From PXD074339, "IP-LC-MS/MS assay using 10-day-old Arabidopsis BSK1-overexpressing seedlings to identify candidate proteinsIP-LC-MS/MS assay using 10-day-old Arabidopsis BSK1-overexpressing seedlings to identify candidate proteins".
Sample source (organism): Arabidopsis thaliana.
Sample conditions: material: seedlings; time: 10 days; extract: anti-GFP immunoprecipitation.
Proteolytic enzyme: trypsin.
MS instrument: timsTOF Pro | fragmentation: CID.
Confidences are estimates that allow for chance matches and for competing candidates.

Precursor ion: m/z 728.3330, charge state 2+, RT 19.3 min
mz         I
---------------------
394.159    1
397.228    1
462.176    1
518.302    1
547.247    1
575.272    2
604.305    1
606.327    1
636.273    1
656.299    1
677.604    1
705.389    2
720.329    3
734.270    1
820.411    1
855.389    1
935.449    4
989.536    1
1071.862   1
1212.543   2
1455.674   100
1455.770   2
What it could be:
1. KDNYDDVTVC[Carbamidomethyl]AR | 60%
Precursor neutral mass: 1454.651 Da
Labelled peaks: y7 at 820.411; y10 at 1212.543; b5 at 636.273; b6-17 at 734.270